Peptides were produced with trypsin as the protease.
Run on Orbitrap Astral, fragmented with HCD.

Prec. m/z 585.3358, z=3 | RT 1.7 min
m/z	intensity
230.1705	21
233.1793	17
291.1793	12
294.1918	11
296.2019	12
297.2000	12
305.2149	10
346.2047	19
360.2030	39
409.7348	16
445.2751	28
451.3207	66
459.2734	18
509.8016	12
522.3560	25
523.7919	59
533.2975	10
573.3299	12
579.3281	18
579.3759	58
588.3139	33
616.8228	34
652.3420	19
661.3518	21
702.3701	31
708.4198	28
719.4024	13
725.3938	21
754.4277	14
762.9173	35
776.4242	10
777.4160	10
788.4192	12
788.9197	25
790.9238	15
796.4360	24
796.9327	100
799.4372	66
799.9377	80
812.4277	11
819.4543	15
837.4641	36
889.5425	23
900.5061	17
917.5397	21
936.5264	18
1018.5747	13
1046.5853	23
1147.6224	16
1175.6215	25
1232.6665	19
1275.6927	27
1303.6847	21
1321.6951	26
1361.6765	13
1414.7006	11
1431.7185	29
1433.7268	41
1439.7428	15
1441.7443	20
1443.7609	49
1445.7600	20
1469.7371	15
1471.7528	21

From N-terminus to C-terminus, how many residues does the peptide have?
10 residues in total.

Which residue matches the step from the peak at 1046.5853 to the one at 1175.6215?
Taking the difference yields 129.0362, in agreement with glutamate (E), residue mass 129.0426.

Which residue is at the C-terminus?
K, that is, lysine.

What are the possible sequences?
[+304.2071]-REEVVEEGAK[+304.2071]
Confidence: confident

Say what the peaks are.
305.21 = intact tag, 346.20 = y_4-17^2, 360.20 = b_3^2, 409.73 = b_4^2, 451.32 = y_1, 459.27 = b_5^2, 522.36 = y_2, 523.79 = b_6^2, 573.33 = b_2-17, 579.33 = parent-18^3, 579.38 = y_3, 588.31 = b_7^2, 616.82 = b_8^2, 652.34 = b_9^2, 702.37 = b_3-17, 708.42 = y_4, 719.40 = b_3, 819.45 = y_5-18, 837.46 = y_5, 889.54 = a_5, 900.51 = b_5-17, 917.54 = b_5, 936.53 = y_6, 1018.57 = y_7-17, 1046.59 = b_6, 1147.62 = y_8-17, 1175.62 = b_7, 1275.69 = y_9-18, 1303.68 = b_9

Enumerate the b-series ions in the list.
b3, b4, b5, b6, b7, b8 and b9.

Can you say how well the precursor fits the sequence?
Compared with the calculated m/z (585.3362), the error amounts to -0.6 ppm.

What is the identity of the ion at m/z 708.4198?
The identity of the m/z 708.4198 peak is y_4: the last 4 residues (EGAK), charge 1+.